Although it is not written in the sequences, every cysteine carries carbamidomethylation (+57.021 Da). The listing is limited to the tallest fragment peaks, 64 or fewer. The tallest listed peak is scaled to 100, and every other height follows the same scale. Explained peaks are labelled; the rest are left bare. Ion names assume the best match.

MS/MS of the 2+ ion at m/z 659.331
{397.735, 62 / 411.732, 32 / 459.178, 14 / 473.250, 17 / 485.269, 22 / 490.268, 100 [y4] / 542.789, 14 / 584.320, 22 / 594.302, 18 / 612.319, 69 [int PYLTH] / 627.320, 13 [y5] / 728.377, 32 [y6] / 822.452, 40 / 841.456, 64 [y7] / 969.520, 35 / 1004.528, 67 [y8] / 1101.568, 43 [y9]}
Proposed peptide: ESPYLTHPIFN (99%)
Modified residues: none; Matched intensity: 58%; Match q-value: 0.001; Residues whose order the peaks leave open: E1-S2, P8-N11

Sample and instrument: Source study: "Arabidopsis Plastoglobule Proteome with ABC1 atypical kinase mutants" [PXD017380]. The biological material was derived from Arabidopsis thaliana. The peptides result from digestion with trypsin. Measurements were performed with Q Exactive as the instrument.